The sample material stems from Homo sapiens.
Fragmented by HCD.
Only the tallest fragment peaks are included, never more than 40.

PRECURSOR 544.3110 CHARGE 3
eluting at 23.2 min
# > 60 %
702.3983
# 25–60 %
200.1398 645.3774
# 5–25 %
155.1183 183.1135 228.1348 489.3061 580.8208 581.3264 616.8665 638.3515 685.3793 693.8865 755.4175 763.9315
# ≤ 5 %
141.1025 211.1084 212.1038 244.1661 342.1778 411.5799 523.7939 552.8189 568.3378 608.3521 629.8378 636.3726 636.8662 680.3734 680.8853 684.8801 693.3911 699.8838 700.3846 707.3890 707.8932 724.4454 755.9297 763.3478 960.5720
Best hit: NINGPGTPRPLNRPK
ID confidence: 0.99
Alternatives: -
Modified residues: none
Theoretical neutral mass: 1629.9063 Da
Precursor error: +3.0 ppm
Backbone bonds with an ion: 7 of 14
Protein match: Serine/threonine-protein phosphatase 4 regulatory subunit 2 (PPP4R2, Q9NY27)
Position in protein: 167-181
Protein's organism: Homo sapiens
Fragment matches:
200.1398 → a2
211.1084 → b2-NH3
212.1038 → internal GPG
228.1348 → b2
244.1661 → y2
342.1778 → b3
489.3061 → y8^2+
568.3378 → y10^2+
608.3521 → y11-NH3^2+
616.8665 → y11^2+
636.3726 → y12-H2O^2+
636.8662 → y12-NH3^2+
645.3774 → y12^2+
685.3793 → b13-H2O^2+
693.3911 → y13-H2O^2+
693.8865 → y13-NH3^2+
702.3983 → y13^2+
724.4454 → y6
960.5720 → y8-NH3